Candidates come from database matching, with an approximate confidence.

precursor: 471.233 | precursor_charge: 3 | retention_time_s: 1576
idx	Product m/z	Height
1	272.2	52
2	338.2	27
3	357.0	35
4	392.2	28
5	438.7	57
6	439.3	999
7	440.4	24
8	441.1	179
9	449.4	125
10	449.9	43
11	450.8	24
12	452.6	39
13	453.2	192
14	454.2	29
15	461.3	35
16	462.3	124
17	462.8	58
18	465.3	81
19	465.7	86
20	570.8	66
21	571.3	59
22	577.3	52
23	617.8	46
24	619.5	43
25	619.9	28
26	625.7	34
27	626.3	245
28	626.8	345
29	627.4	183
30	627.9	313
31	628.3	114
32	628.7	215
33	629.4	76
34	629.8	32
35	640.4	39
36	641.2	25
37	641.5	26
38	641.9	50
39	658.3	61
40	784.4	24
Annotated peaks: 272.2 y2 +PR | 338.2 y5++ +SC[Carbamidomethyl]R | 392.2 b1 +[TMTpro]-S | 449.4 b2 +G | 577.3 b3 +Q | 570.8 b7++ | 619.5 b8++ +P | 465.3 parent-H2O+++
Possible identities:
  [TMTpro]-SGQC[Carbamidomethyl]SC[Carbamidomethyl]RPR 90%
Elemental formula: C48[13C]7H95N19[15N]2O18S2
Theoretical neutral mass: 1410.6781 Da
Explained intensity: 11%
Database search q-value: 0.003
From protein: Laminin subunit alpha-5 (LAMA5, O15230)
Precursor neutral mass: 1410.677 Da
Order taken from the database: S5-R7

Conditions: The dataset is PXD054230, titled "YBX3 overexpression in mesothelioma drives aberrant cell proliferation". The specimen is from Homo sapiens. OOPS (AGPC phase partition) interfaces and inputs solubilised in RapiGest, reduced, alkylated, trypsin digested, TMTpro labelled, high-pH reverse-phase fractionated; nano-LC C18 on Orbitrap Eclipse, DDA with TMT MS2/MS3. Conditions of this sample: material: cultured cells; extract: OOPS interface (RNA-bound proteins); mixed conditions: mesothelioma patient-derived cell lines 7T, 8T, 13T and healthy primary control cells. Peptides were produced with trypsin as the protease. These are CID spectra. Low-resolution MS/MS; allow 0.5 m/z on fragment masses.